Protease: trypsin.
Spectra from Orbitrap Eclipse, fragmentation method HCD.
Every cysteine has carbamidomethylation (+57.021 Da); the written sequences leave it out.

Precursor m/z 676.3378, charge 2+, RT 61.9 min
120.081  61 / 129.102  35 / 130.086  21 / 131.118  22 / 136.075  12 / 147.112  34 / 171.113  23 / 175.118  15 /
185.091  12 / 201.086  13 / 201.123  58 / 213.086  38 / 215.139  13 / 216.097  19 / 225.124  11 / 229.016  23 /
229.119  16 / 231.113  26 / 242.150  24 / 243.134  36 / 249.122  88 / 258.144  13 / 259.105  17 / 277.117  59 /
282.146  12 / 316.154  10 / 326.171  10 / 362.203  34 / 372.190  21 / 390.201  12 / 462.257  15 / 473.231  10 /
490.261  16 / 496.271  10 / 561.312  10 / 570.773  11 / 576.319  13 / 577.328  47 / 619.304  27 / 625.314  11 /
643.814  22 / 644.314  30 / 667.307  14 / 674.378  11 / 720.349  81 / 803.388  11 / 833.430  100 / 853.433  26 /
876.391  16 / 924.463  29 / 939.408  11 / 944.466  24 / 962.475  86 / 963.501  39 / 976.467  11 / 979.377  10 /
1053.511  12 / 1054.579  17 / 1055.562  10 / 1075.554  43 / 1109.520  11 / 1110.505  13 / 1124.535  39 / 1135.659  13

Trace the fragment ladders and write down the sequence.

The uncharged mass of the precursor at m/z 676.3378 (2+) is 1350.661 Da.

y ladder, read from the C-terminal end, beginning with water plus a proton (19.018):
y1 147.112: +128.094 = K
y3 362.203: +215.091 = a gap that could be N + T, or Q + S
y4 490.261: +128.058 = Q
y5 619.304: +129.043 = E
y6 720.349: +101.045 = T
y7 833.430: +113.081 = L/I
y8 962.475: +129.045 = E
y9 1075.554: +113.079 = L/I
From the last y ion to the whole peptide (MH+): 276.11 = a gap that could be E + F

b series, N-terminal residue first, counted from a proton (1.007):
b2 277.117: +276.110 = a gap that could be E + F
b3 390.201: +113.084 = L/I

These singly charged ions give only part of the sequence: (276.110 Da)LELTEQ(215.091 Da)K. Read L as L or I.

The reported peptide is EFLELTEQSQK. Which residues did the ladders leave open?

EF weighs 276.111, for the gap of 276.110.
SQ weighs 215.091, for the gap of 215.091.
Calculated mass 1350.667 Da; observed 1350.661 Da.

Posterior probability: 0.99
Peak identities:
y_7 833.430
a_2 249.122
y_8 962.475
y_6 720.349
imm F 120.081
b_2 277.117
y_9 1075.554
LE internal 243.134
y_1-H2O 129.102
y_1 147.112
y_3 362.203
y_5 619.304
y_8-H2O 944.466
b_3-H2O 372.190
y_1-NH3 130.086
QS internal 216.097
b_2-H2O 259.105
y_4 490.261
LT internal 215.139
y_2-NH3 258.144
b_3 390.201
LE-H2O internal 225.124
y_4-NH3 473.231